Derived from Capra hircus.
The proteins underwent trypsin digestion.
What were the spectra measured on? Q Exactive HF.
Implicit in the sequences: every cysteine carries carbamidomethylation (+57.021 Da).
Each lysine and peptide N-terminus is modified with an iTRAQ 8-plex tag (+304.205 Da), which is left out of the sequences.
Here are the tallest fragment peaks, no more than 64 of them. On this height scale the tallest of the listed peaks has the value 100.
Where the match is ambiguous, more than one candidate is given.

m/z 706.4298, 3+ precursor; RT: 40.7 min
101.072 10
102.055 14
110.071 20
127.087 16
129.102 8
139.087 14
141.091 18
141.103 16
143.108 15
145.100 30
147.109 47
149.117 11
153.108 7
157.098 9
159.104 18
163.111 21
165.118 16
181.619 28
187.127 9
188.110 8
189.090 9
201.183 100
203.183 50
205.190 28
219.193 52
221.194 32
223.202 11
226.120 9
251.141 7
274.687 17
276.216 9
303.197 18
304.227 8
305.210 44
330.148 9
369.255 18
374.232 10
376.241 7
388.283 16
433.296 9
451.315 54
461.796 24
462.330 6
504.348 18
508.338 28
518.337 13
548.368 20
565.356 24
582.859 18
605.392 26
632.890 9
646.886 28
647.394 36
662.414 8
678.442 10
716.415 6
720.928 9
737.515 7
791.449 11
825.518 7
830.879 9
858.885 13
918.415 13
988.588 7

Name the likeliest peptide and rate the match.
KQGLEQFINK 0.99

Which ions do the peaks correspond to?
451.315: y1
305.210: intact tag
646.886: b6++
461.796: b3++
565.356: y2
369.255: b1++
582.859: b5++
102.055: E immonium
518.337: b4++
101.072: Q immonium
678.442: y3
825.518: y4
737.515: b1

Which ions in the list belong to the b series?
b1, b3, b4, b5 and b6.

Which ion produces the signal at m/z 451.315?
The ion y1 gives the peak at m/z 451.315; it corresponds to the last residue (K), charge 1+.

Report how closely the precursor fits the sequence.
Computed m/z 706.4330, giving -4.6 ppm error.